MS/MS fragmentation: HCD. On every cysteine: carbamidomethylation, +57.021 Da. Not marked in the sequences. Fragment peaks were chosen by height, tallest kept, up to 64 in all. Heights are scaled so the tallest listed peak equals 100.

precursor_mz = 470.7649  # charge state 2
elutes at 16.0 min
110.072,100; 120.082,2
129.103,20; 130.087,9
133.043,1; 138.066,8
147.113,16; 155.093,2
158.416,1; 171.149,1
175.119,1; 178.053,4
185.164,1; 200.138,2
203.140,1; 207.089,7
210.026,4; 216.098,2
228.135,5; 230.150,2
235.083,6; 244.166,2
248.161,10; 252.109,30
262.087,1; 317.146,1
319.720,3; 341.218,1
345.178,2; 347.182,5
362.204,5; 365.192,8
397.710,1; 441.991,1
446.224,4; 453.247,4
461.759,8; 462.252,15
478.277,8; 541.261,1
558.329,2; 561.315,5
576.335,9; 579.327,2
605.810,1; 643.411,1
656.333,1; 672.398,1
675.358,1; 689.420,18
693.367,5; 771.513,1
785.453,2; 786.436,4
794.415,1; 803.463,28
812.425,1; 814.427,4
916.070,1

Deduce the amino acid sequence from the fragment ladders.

For the precursor at m/z 470.7649 in charge state 2+, the neutral mass is 939.515 Da.

y series, read from the C-terminus, starting from water plus a proton (19.018):
y1 147.113: +128.095 = K
y2 248.161: +101.048 = T
y3 362.204: +114.043 = N
y5 576.335: +214.131 = a gap, perhaps L/I + T
y6 689.420: +113.085 = L/I
y7 803.463: +114.043 = N
MH+ minus the last y ion: 137.06 = H

From the N-terminus, the b series, with one proton (1.007) as its origin:
b2 252.109: +251.102 = a gap, perhaps H + N
b3 365.192: +113.083 = L/I
b4 478.277: +113.085 = L/I
b5 579.327: +101.050 = T
b6 693.367: +114.040 = N
b7 794.415: +101.048 = T
Subtract the last b ion from the whole peptide (MH+, less water): 128.10 = K

We match the spectrum to HNLITNTK, calculated mass 939.514 Da. The mass differences alone cannot distinguish L from I.

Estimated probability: 99%
Identified fragments: 110.072 = imm. H | 129.103 = y1-H2O | 130.087 = y1-NH3 | 147.113 = y1 | 200.138 = int. NL-CO | 216.098 = int. TN | 228.135 = int. NL | 230.150 = y2-H2O | 235.083 = b2-NH3 | 248.161 = y2 | 252.109 = b2 | 317.146 = int. TNT | 341.218 = int. NLI | 345.178 = y3-NH3 | 362.204 = y3 | 365.192 = b3 | 397.710 = b7++ | 446.224 = y4-NH3 | 461.759 = precursor-H2O++ | 462.252 = precursor-NH3++ | 478.277 = b4 | 558.329 = y5-H2O | 561.315 = b5-H2O | 576.335 = y5 | 579.327 = b5 | 672.398 = y6-NH3 | 675.358 = b6-H2O | 689.420 = y6 | 693.367 = b6 | 785.453 = y7-H2O | 786.436 = y7-NH3 | 794.415 = b7 | 803.463 = y7